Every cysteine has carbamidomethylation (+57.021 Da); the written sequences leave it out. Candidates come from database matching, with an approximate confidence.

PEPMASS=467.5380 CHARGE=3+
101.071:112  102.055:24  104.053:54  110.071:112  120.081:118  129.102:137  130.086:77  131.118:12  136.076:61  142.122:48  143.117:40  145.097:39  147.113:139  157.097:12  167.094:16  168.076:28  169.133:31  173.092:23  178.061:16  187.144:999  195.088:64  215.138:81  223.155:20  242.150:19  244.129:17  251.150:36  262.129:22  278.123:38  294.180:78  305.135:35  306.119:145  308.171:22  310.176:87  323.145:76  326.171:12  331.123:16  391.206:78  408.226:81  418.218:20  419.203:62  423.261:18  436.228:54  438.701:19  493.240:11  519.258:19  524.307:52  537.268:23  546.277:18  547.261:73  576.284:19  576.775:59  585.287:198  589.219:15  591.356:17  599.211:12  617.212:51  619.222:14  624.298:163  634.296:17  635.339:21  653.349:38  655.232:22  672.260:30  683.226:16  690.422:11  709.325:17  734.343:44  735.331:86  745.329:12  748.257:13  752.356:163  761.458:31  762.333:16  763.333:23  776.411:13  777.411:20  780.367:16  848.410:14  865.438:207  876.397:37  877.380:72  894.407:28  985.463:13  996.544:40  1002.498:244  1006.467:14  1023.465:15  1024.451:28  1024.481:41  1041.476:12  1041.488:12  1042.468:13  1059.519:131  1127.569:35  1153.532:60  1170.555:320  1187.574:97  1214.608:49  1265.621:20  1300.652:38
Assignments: 147.113 y1; 310.176 y2; 423.261 y3; 524.307 y4; 653.349 y5; 985.463 y8; 493.240 y8^2; 617.212 b5; 748.257 b6; 129.102 y1-H2O; 130.086 y1-NH3; 635.339 y5-H2O; 599.211 b5-H2O; 589.219 a5; 102.055 immonium E; 104.053 immonium M; 110.071 immonium H; 136.076 immonium Y
Likeliest peptide: M(ox)MHSNMETLYK
Probability: 45%
Alternatives: MM(ox)HSNMETLYK (40%)
Precursor neutral mass: 1399.592 Da

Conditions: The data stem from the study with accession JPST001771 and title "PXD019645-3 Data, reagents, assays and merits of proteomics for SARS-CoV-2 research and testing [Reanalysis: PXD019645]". Sample details: material: cells. Proteolysis was carried out with trypsin. Acquisition instrument: Orbitrap Fusion Lumos.